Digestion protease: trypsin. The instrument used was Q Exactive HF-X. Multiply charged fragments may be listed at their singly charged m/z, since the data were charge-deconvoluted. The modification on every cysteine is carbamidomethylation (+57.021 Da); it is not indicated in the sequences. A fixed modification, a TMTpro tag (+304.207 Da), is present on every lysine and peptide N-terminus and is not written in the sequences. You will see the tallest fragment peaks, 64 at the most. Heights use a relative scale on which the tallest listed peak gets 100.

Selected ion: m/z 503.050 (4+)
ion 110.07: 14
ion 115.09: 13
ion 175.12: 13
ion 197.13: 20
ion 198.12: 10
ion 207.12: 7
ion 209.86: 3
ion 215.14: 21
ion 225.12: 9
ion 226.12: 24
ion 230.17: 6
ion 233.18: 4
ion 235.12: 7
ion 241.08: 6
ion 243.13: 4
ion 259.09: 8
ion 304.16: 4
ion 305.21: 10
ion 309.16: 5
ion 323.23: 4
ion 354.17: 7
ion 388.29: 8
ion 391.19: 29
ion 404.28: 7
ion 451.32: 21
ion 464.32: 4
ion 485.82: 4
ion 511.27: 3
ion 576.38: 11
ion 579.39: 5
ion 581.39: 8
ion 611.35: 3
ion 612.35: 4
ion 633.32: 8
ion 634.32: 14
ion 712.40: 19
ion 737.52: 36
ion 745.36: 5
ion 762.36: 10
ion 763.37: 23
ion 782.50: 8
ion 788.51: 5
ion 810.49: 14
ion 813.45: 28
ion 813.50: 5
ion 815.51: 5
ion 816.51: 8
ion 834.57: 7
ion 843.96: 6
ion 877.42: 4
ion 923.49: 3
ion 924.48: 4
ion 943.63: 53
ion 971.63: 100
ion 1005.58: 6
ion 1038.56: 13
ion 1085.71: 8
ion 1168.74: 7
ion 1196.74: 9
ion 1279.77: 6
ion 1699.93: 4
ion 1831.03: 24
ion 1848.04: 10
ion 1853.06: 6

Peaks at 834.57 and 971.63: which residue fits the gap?
The gap is 137.06, which matches histidine (H), residue mass 137.06.

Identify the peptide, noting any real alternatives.
KPHPQTTCK (99%)

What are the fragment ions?
110.07 -> imm. H; 198.12 -> internal PQ-CO; 207.12 -> internal PH-CO; 226.12 -> internal PQ; 235.12 -> internal PH; 305.21 -> whole tag; 451.32 -> y1; 511.27 -> y6-NH3++; 611.35 -> y2; 712.40 -> y3; 737.52 -> b1; 813.45 -> y4; 834.57 -> b2; 923.49 -> y5-H2O; 924.48 -> y5-NH3; 943.63 -> a3; 971.63 -> b3; 1038.56 -> y6; 1168.74 -> a5; 1196.74 -> b5; 1279.77 -> b6-H2O